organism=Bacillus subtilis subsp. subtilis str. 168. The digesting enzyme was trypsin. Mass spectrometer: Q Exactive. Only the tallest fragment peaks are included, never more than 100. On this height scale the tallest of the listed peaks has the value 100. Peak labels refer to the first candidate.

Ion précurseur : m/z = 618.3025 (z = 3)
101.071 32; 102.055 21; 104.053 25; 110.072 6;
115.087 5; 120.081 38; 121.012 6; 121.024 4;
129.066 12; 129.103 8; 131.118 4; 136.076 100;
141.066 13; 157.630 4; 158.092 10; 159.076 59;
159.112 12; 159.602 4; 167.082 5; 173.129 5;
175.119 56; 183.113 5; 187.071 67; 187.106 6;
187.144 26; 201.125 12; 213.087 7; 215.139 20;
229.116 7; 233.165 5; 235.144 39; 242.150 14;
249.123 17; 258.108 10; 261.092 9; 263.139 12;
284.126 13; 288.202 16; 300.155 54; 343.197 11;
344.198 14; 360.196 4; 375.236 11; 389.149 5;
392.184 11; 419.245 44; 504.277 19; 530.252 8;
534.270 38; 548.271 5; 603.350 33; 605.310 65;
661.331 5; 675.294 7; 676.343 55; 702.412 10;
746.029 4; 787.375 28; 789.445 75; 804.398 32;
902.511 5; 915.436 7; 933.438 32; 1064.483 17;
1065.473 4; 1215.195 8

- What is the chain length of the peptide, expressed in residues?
  It contains 16 residues.

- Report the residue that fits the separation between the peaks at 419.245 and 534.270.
  The interval measures 115.025 and matches aspartate (D), residue mass 115.027.

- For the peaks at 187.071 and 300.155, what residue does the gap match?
  A residue mass of 113.084, that of leucine or isoleucine (L/I), matches the observed gap of 113.084.

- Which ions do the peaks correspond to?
  175.119,y1
288.202,y2
419.245,y3
534.270,y4
605.310,y5
676.343,y6
804.398,y7
933.438,y8
1064.483,y9
187.071,b2
300.155,b3
548.271,b5
158.092,y1-NH3
787.375,y7-NH3
915.436,y8-H2O
159.076,a2
187.144,int TL-CO
215.139,int TL
242.150,int LQ
249.123,int FT
258.108,int EQ
261.092,int ME
343.197,int TLQ
389.149,int QME
101.071,Q immonium
102.055,E immonium
104.053,M immonium
120.081,F immonium

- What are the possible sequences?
  #1 DALFTLQMEQAADMLR | near certain, 99%

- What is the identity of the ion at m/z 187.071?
  The peak at m/z 187.071 belongs to b2, i.e. the first 2 residues (DA), charge 1+.

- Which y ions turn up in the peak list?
  y1, y2, y3, y4, y5, y6, y7, y8 and y9.

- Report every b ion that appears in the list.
  b2, b3 and b5.